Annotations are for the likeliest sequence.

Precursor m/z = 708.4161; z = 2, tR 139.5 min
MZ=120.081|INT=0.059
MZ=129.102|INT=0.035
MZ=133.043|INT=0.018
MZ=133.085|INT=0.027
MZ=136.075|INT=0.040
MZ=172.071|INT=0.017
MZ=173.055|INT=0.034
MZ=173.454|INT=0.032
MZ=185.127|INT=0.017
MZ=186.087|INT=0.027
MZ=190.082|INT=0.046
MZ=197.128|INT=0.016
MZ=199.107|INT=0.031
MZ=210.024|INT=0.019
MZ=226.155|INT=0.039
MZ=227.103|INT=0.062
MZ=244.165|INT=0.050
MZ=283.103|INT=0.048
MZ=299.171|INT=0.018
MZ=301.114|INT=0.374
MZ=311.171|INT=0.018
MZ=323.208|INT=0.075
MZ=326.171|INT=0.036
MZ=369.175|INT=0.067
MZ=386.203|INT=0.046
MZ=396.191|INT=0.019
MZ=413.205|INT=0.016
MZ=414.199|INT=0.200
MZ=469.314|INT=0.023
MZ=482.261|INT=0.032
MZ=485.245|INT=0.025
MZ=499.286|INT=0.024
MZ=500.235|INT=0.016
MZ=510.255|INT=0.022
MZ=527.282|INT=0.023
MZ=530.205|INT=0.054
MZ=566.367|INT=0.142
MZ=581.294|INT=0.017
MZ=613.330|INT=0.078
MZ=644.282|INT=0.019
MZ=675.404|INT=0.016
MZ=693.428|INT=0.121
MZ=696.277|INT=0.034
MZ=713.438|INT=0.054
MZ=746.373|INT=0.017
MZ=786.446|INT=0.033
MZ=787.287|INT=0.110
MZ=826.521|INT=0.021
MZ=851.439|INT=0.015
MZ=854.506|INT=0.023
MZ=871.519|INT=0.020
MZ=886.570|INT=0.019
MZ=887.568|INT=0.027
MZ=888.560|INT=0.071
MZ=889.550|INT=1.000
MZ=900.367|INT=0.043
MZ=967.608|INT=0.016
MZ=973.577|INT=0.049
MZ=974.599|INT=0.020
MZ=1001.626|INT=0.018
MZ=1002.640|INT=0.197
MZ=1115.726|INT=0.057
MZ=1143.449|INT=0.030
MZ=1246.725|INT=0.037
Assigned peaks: 185.127 (y1); 693.428 (y6); 889.550 (y8); 1002.640 (y9); 1115.726 (y10); 173.055 (b2); 301.114 (b3); 414.199 (b4); 527.282 (b5); 283.103 (b3-H2O); 396.191 (b4-H2O); 510.255 (b5-NH3); 386.203 (a4); 499.286 (a5); 186.087 (int. GQ); 197.128 (int. PV); 299.171 (int. GQI); 311.171 (int. VPN)
Assignment: DGQILPVPNVVVR[Label:13C(6)15N(4)]
Confidence: 0.99
PTMs: a heavy SILAC label on R13
Formula: C57[13C]6H108N14[15N]4O18
Theoretical neutral mass: 1414.8172 Da
Mass error: +0.3 ppm
Bonds covered: 6 of 12
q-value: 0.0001
Observed mass: 1414.818 Da

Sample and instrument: Derived from Homo sapiens. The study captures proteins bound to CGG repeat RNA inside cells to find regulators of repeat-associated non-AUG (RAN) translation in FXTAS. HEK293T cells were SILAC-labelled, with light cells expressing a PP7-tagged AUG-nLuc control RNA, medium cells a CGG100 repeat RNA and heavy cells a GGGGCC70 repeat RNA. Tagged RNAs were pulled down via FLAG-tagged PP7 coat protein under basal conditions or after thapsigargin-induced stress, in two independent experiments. Digestion protease: trypsin. Instrument used: Orbitrap Fusion. Fragmentation used: HCD.